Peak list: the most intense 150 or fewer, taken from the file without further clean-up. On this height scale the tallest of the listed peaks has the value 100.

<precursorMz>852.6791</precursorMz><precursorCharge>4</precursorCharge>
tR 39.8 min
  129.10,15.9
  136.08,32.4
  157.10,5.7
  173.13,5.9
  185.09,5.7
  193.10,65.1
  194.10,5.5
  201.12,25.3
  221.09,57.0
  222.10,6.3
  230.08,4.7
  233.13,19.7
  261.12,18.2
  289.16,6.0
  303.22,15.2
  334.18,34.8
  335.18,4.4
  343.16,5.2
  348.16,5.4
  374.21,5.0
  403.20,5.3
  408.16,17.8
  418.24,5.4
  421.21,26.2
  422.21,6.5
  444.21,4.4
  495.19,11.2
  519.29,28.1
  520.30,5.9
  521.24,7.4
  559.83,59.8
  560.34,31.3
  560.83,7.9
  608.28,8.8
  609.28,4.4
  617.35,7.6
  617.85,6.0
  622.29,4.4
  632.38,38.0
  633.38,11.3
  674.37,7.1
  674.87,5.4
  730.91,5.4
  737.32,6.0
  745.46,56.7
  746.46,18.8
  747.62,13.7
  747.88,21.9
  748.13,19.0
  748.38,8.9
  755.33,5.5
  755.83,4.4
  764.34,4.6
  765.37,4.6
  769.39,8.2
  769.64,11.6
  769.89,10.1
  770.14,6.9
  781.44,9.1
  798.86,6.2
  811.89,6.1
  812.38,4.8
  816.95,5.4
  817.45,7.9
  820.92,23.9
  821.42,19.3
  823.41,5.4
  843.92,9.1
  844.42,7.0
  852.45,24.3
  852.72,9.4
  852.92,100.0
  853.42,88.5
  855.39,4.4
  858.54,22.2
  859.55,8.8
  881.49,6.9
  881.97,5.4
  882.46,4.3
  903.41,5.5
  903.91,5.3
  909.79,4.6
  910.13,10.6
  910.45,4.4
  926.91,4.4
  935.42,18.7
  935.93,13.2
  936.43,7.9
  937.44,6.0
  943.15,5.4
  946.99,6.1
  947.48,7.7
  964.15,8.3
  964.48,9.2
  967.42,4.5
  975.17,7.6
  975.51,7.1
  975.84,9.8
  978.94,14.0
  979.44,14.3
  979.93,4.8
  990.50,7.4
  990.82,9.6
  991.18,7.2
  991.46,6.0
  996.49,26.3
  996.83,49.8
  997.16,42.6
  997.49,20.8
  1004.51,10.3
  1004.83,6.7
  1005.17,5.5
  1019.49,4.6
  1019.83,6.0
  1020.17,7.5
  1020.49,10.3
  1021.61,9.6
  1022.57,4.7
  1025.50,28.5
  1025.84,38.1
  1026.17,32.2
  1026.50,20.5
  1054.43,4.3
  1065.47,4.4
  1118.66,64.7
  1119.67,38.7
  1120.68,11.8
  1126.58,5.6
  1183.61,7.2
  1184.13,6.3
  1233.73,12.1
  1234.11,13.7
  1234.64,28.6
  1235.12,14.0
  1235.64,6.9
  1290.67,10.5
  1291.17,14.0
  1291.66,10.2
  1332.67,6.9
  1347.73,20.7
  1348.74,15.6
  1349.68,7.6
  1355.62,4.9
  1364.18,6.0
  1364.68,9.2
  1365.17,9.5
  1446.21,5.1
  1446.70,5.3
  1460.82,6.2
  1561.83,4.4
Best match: unassigned

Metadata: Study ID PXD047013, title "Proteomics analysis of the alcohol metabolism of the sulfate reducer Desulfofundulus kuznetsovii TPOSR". The sample was taken from Desulfofundulus sp. TPOSR. Sample details: strain: TPOSR (DSM 110707); genome: GCF_011393055.1; material: cells; treatment: lactate (20 mM) as electron donor; time: mid-exponential phase. Digestion protease: trypsin. The instrument was Orbitrap Exploris 480, and the fragmentation method was HCD.